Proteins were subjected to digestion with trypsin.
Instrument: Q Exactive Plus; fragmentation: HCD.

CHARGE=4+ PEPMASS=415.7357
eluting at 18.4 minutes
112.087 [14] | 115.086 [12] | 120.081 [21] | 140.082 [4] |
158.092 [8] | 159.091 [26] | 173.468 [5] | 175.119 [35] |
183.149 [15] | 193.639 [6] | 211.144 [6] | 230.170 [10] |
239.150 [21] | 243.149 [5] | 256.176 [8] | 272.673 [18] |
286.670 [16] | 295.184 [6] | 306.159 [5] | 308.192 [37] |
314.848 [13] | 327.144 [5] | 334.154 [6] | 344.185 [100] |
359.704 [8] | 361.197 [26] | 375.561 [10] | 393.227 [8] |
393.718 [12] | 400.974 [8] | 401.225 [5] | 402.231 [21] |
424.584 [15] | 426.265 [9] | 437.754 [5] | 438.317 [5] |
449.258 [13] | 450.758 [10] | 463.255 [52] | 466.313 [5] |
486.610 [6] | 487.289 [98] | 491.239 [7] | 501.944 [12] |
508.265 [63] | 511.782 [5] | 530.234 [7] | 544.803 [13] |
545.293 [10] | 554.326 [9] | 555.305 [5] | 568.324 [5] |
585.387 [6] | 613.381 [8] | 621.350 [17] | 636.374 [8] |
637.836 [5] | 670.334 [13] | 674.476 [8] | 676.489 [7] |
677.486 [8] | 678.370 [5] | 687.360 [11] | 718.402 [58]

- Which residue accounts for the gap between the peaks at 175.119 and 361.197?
  The difference is 186.078, which corresponds to tryptophan (W), residue mass 186.079.

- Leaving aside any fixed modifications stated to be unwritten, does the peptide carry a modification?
  Yes. Modification list: a TMT 6/10/11-plex tag on the N-terminus.

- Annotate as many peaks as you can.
  y1 +R	175.119
y2 +W	361.197
y3 +F	508.265
y4 +I	621.350
y5 +P	718.402
y5²⁺	359.704
y6²⁺ +R	437.754
y7²⁺ +V	487.289
y8²⁺ +D	544.803
y10²⁺ +GE	637.836
b1²⁺ +(tmt)-R	193.639
b3²⁺ +GE	286.670
b4 +D	687.360
b4²⁺	344.185
b5²⁺ +V	393.718
b6³⁺ +R	314.848
y1-NH3	158.092
y3-NH3	491.239
b2-NH3	426.265
b3-H2O	554.326
b3-NH3	555.305
b4-NH3	670.334
b6-NH3²⁺	463.255
b7-NH3²⁺	511.782
b8-NH3²⁺	568.324
int(PI-CO)	183.149
int(PI)	211.144
int(VR)	256.176
int(FW-CO)	306.159
int(FW)	334.154
int(VRPI)	466.313
immonium R-NH3	112.087
immonium F	120.081
immonium W	159.091
tag ion	230.170

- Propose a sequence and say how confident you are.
  - (tmt)-RGEDVRPIFWR, probability 99%

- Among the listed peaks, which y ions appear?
  y1, y2, y3, y4, y5, y6, y7, y8 and y10.